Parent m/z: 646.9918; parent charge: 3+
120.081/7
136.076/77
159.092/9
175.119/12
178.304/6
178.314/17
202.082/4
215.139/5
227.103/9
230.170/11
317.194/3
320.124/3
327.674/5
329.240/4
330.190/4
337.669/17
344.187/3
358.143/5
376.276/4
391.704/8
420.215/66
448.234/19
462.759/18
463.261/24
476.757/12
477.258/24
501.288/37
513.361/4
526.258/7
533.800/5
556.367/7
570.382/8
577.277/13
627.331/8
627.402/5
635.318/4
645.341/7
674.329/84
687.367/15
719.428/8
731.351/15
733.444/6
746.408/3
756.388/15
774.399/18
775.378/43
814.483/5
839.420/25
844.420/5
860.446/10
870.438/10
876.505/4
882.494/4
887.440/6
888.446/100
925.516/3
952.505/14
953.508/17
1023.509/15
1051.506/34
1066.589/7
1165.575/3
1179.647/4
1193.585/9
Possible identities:
  [+229.1629]-VGDWSNYLTPEMAAR (firm)
Modified residues: a TMT 6/10/11-plex tag on the N-terminus
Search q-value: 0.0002
What each peak is:
120.081/7 unknown
136.076/77 immonium Y
159.092/9 immonium W
175.119/12 y1
178.304/6 unknown
178.314/17 unknown
202.082/4 int(SN)
215.139/5 int(LT)
227.103/9 int(PE)
230.170/11 tag ion
317.194/3 y3
320.124/3 unknown
327.674/5 unknown
329.240/4 b1
330.190/4 unknown
337.669/17 y6++
344.187/3 unknown
358.143/5 int(PEM)
376.276/4 unknown
391.704/8 unknown
420.215/66 unknown
448.234/19 y4
462.759/18 unknown
463.261/24 unknown
476.757/12 unknown
477.258/24 unknown
501.288/37 b3
513.361/4 unknown
526.258/7 unknown
533.800/5 unknown
556.367/7 unknown
570.382/8 unknown
577.277/13 y5
627.331/8 unknown
627.402/5 unknown
635.318/4 unknown
645.341/7 unknown
674.329/84 y6
687.367/15 b4
719.428/8 unknown
731.351/15 unknown
733.444/6 unknown
746.408/3 a5
756.388/15 b5-H2O
774.399/18 b5
775.378/43 y7
814.483/5 unknown
839.420/25 unknown
844.420/5 unknown
860.446/10 a6
870.438/10 b6-H2O
876.505/4 unknown
882.494/4 unknown
887.440/6 unknown
888.446/100 b6
925.516/3 unknown
952.505/14 unknown
953.508/17 unknown
1023.509/15 a7
1051.506/34 b7
1066.589/7 unknown
1165.575/3 y10
1179.647/4 unknown
1193.585/9 unknown

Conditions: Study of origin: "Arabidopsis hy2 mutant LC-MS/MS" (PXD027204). The biological material was derived from Arabidopsis thaliana. enzyme=trypsin. Note that the data were acquired on Orbitrap Fusion Lumos with HCD fragmentation.